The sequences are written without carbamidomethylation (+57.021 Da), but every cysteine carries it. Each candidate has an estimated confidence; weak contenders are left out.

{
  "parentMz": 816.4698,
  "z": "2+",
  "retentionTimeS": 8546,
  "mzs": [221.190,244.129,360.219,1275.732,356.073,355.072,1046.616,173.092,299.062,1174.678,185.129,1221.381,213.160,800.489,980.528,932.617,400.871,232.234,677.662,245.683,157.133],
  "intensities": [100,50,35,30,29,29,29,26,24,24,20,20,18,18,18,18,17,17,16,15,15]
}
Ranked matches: {"TAAITGAFVAVADAIIK": "90%"}
Modified residues: none; Calculated mass: 1630.9294 Da; Precursor error: -2.7 ppm; Share of listed intensity explained: 31%; Source protein: Ribonuclease PH (rph, O67069); Organism: Aquifex aeolicus; Measured neutral mass: 1630.925 Da
Explained peaks: 173.09 = b2, 244.13 = b3, 800.49 = y8, 1046.62 = y10, 1174.68 = y12, 1275.73 = y13

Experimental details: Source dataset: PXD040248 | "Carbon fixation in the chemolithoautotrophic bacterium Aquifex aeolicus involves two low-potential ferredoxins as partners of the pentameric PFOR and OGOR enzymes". The material is from Aquifex aeolicus. Recorded for this sample: strain: VF5; material: cells; medium: SME mineral medium with H2/CO2 and thiosulfate; time: late exponential phase; extract: soluble fraction. Protease for the digest: trypsin. The mass spectrometer used was Q Exactive, with HCD as the fragmentation method.